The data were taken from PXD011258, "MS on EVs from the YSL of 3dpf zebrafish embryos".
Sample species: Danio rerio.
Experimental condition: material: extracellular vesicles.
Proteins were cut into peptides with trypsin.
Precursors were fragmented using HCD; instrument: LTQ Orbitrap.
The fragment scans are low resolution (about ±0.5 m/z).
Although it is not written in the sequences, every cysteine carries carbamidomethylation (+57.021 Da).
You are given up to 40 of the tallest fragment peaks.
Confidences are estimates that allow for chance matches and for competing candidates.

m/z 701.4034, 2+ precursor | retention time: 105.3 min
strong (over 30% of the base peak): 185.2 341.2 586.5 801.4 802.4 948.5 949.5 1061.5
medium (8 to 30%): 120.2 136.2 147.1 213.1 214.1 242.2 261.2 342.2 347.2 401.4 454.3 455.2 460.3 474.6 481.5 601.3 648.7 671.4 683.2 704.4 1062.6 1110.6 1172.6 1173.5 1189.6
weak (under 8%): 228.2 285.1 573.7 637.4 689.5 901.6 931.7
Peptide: LVQIFPEDISLK
Estimated confidence: very strong, 99%
Calculated mass: 1400.7915 Da | Error: +0.5 ppm | Matched intensity: 81% | Bond coverage: 8 of 11 | Source protein: Aspartyl/asparaginyl beta-hydroxylase isoform X3 (unm_hu7910, A0A2R8QJF6) | Protein positions: 288-299 | Species: Danio rerio | Measured neutral mass: 1400.792 Da | Residues whose order the peaks leave open: L1-V2, E7-D8, S10-L11
Fragment matches:
imm F: 120.2
y1: 147.1
a2: 185.2
b2: 213.1
y2-H2O: 242.2
b3: 341.2
y3: 347.2
y7++: 401.4
b4: 454.3
y4: 460.3
y8++: 474.6
y10-H2O++: 586.5
b5: 601.3
y6: 704.4
y7: 801.4
y7 isotope: 802.4
y8: 948.5
y8 isotope: 949.5
y9: 1061.5
y9 isotope: 1062.6
y10-NH3: 1172.6
y10-NH3 isotope: 1173.5
y10: 1189.6